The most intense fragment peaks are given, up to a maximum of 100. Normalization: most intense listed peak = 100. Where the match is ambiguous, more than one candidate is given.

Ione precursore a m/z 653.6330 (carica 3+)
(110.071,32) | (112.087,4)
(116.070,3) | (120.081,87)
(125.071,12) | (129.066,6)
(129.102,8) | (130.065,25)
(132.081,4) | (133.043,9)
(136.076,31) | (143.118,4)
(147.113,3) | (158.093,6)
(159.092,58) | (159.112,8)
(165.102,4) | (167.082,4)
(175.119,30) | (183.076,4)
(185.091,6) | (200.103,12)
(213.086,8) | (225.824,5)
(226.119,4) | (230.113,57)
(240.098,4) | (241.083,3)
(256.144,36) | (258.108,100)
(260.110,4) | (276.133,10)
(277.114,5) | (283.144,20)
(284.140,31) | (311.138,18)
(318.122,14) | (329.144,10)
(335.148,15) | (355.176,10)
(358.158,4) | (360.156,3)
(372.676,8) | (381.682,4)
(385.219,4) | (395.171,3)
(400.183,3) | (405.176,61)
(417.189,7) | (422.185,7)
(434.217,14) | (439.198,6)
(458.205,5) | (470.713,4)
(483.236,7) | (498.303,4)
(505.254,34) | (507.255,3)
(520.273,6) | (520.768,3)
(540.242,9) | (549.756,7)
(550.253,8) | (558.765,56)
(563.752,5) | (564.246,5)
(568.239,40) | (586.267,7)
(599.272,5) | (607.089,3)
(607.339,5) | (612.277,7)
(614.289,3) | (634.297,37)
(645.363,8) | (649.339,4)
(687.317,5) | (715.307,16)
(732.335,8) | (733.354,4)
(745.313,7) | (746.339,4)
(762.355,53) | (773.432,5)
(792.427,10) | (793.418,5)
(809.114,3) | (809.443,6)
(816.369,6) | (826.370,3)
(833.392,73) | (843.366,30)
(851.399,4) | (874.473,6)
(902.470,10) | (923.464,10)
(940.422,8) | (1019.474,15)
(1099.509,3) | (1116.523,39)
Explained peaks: 112.09 is immonium R-NH3 | 120.08 is immonium F | 129.07 is b1 | 133.04 is immonium C(cam) | 136.08 is immonium Y | 158.09 is y1-NH3 | 159.09 is immonium W | 175.12 is y1 | 200.10 is int. AQ | 226.12 is int. QP | 230.11 is a2 | 240.10 is b2-H2O | 256.14 is int. PW-CO | 258.11 is b2 | 276.13 is int. FQ | 283.14 is int. FY-CO | 284.14 is int. PW | 311.14 is int. FY | 318.12 is y2-NH3 | 329.14 is int. AQE | 335.15 is y2 | 355.18 is int. PWA | 372.68 is y6-H2O^2 | 381.68 is y6^2 | 400.18 is int. AQEA | 405.18 is b3 | 417.19 is y3-NH3 | 434.22 is y3 | 439.20 is int. YFQ | 458.21 is int. FYF | 483.24 is int. QPWA | 505.25 is y4 | 540.24 is a4 | 549.76 is y9-H2O^2 | 550.25 is y9-NH3^2 | 558.77 is y9^2 | 568.24 is b4 | 586.27 is int. FYFQ | 612.28 is int. PWAQE | 634.30 is y5 | 687.32 is y11-H2O^2 | 715.31 is b5 | 762.36 is y6 | 816.37 is y7-NH3 | 833.39 is y7 | 843.37 is b6 | 851.40 is y13^2 | 940.42 is b7 | 1019.47 is y8 | 1116.52 is y9
What it could be: {"[Carbamidomethyl]-AEFYFQPWAQEAVC[Carbamidomethyl]R": 0.80, "AE[Carbamidomethyl]FYFQPWAQEAVC[Carbamidomethyl]R": 0.05}
These differ only in where the modification sits.
Taxon: Homo sapiens

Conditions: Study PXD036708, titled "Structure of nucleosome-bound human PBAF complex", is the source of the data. Source organism: Homo sapiens. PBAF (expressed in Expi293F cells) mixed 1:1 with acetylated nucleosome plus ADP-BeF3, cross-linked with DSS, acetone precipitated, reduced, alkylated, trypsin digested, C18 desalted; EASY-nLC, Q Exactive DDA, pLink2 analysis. Experimental condition: strain: Expi293F; material: purified recombinant PBAF complex bound to acetylated nucleosome; treatment: DSS cross-linking with ADP-BeF3. The peptides result from digestion with trypsin. Fragment spectra were generated by HCD and measured on Q Exactive.